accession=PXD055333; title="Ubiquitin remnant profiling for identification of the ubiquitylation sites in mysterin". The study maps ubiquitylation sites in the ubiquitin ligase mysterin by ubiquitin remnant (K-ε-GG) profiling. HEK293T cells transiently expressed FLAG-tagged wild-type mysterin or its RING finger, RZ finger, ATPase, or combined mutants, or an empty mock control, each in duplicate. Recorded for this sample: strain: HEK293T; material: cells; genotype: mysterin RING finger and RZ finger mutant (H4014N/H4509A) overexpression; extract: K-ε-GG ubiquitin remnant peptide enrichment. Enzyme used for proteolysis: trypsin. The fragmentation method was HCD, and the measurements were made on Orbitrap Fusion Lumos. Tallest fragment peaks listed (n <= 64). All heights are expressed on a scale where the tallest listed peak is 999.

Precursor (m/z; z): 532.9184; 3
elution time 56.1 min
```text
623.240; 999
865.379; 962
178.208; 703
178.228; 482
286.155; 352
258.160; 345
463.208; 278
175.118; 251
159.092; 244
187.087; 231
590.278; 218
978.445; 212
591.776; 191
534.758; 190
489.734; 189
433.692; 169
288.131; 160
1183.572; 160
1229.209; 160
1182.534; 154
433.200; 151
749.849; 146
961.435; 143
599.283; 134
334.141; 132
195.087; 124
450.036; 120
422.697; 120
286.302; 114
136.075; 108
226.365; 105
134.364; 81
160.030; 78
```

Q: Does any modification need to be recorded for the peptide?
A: Yes, the peptide carries a diglycine remnant of ubiquitin on K7, carbamidomethylation on C8 and carbamidomethylation on C9.

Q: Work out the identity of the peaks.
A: 175.118 is y1, 463.208 is y3, 623.240 is y4, 865.379 is y5, 433.200 is y5++, 978.445 is y6, 489.734 is y6++, 1182.534 is y8, 591.776 is y8++, 286.155 is b2, 961.435 is y6-NH3, 258.160 is a2, 334.141 is EGF internal, 159.092 is imm W

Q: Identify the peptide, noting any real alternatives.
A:
1) VWEGFIK[GG]C[Carbamidomethyl]C[Carbamidomethyl]QR (prob. 99%)

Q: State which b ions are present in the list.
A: b2.